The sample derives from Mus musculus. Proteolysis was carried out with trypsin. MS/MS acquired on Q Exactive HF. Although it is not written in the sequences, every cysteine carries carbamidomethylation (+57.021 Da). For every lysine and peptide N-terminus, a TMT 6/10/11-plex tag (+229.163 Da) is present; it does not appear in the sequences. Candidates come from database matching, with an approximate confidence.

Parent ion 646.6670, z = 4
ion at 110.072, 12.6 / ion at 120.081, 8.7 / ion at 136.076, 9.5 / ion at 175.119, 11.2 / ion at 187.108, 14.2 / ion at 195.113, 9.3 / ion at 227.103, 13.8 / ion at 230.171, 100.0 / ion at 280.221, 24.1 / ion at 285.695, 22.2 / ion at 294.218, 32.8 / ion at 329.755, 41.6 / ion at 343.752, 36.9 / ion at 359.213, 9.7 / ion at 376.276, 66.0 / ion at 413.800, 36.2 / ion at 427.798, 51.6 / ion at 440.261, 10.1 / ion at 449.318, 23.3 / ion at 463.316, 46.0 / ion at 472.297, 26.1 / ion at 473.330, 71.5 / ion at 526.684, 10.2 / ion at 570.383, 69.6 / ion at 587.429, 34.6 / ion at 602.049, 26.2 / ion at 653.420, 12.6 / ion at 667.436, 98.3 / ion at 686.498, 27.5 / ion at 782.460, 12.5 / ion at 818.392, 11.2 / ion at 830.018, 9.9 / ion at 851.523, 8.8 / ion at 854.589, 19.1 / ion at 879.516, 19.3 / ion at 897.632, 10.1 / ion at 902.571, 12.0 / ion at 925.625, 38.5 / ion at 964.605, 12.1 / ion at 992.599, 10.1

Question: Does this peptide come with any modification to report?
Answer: The answer is no.

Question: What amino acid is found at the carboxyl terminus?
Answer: Lysine, K.

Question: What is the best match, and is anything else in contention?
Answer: KVPAAPPTKPEIPPPK, 0.99

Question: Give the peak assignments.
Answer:
int. PP: 195.11
int. PE: 227.10
cleaved tag: 230.17
y3++: 285.70
b1++: 294.22
b2++: 343.75
y1: 376.28
b4++: 427.80
b5++: 463.32
y2: 473.33
b9+++: 526.68
y3: 570.38
b1: 587.43
b11+++: 602.05
int. PPTK: 653.42
y4: 667.44
b2: 686.50
int. PTKPE: 782.46
y11++: 830.02
b4: 854.59
int. PPTKPE: 879.52
a5: 897.63
b11++: 902.57
b5: 925.63